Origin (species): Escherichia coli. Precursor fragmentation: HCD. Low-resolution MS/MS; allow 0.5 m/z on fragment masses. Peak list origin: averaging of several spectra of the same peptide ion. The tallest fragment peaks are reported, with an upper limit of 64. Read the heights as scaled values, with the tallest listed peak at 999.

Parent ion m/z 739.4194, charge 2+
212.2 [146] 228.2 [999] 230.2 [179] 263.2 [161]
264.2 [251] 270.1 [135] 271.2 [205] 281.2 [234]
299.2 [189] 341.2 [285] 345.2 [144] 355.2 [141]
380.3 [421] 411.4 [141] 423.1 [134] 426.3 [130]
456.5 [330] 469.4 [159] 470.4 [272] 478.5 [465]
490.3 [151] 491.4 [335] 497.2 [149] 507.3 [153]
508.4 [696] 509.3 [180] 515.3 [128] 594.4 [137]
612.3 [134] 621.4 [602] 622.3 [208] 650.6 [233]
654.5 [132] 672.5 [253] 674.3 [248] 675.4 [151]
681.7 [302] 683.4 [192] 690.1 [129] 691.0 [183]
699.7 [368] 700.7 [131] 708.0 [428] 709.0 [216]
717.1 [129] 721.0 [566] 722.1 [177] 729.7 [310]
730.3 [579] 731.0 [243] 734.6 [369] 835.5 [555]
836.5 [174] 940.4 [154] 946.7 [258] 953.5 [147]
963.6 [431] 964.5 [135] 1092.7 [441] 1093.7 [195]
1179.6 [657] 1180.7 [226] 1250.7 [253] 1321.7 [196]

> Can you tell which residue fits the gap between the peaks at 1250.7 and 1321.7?
The match is alanine (A): gap 71.0, residue mass 71.0.

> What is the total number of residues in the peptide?
14 residues.

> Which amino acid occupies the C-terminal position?
The residue is lysine (K).

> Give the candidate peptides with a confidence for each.
1. GVAASEQTL[Label:13C(6)]IQVQK (98%)

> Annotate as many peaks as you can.
734.6: y6, 835.5: y7, 963.6: y8, 1092.7: y9, 1179.6: y10, 1250.7: y11, 1321.7: y12, 228.2: b3, 299.2: b4, 515.3: b6, 281.2: b4-H2O, 497.2: b6-H2O, 271.2: a4, 730.3: p-H2O^2, 836.5: y7 isotope, 964.5: y8 isotope, 1093.7: y9 isotope, 1180.7: y10 isotope

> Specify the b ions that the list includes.
b3, b4 and b6.

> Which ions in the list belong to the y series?
y6, y7, y8, y9, y10, y11 and y12.

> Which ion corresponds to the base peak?
The identity of the m/z 228.2 peak is b3: the first 3 residues (GVA), charge 1+.